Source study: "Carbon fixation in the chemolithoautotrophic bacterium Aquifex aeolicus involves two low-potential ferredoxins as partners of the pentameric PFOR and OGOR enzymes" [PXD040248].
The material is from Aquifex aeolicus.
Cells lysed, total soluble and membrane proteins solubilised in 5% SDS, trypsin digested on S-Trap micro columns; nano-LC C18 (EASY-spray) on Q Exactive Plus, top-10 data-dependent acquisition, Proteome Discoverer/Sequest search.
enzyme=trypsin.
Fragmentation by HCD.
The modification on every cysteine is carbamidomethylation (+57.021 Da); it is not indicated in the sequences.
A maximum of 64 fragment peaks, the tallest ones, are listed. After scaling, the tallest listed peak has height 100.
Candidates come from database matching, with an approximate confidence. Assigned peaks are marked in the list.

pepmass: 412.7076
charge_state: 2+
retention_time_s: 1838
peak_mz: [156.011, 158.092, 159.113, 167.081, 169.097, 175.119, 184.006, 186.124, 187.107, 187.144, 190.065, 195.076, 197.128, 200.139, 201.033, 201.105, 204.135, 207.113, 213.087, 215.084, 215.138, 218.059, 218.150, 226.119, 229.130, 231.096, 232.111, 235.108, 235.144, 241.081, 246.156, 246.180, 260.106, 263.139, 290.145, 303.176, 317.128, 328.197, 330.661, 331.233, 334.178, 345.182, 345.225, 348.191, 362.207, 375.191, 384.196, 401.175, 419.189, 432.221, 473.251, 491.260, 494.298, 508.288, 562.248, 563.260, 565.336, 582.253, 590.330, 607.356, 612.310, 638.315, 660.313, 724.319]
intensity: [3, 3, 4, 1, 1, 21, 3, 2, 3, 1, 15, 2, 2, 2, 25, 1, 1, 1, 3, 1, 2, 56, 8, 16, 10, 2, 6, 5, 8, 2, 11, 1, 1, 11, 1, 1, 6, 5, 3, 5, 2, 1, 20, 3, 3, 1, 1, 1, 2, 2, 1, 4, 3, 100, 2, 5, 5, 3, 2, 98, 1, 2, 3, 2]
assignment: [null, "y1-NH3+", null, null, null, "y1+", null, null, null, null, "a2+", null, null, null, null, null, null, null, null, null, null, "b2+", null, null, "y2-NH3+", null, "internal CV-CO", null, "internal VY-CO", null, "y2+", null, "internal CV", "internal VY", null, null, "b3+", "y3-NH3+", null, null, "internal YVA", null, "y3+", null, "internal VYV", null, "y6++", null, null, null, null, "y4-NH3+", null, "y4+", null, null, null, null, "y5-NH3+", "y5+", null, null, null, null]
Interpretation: GCVYVAR (prob. 0.99)
Matched intensity: 73%
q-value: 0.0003
Source protein: Ferredoxin oxidoreductase beta subunit (forB2, O67230)
Position in protein: 199-205
Measured neutral mass: 823.401 Da
Specificity: one end was not made by the enzyme
Residues whose order the peaks leave open: none